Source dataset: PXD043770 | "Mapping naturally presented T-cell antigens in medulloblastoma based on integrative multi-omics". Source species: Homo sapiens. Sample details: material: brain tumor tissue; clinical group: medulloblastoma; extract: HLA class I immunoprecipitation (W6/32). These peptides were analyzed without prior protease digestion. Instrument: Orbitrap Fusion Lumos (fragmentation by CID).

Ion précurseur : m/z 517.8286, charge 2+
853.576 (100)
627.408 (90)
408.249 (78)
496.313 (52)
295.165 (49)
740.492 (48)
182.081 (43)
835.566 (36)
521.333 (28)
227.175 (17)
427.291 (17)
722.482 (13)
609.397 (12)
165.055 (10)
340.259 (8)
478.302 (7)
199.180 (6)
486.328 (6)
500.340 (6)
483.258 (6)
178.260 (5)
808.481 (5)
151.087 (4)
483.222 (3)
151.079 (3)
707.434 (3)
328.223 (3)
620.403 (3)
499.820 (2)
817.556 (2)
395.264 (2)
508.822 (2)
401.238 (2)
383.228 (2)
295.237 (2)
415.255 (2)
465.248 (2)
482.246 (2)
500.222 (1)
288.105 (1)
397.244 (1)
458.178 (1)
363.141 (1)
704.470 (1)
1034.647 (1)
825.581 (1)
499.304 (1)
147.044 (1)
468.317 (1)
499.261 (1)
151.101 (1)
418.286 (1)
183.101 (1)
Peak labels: 182.081: y1 +Y, 295.165: y2 +L, 408.249: y3 +L, 521.333: y4 +L, 620.403: y5 +V, 707.434: y6 +S, 808.481: y7 +T, 227.175: b2 +IL, 328.223: b3 +T, 415.255: b4 +S, 627.408: b6 +VL, 740.492: b7 +L, 853.576: b8 +L, 397.244: b4-H2O, 496.313: b5-H2O, 609.397: b6-H2O, 722.482: b7-H2O, 835.566: b8-H2O, 199.180: a2, 825.581: a8, 508.822: p-H2O^2+, 1034.647: p, 340.259: int. LLL, 401.238: int. LTSV
Best candidate: ILTSVLLLY - confident
PTMs: none | Molecular formula: C51H87N9O13 | Share of listed intensity explained: 86% | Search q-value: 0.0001 | Precursor neutral mass: 1033.643 Da | Order not fixed by the main ion series: none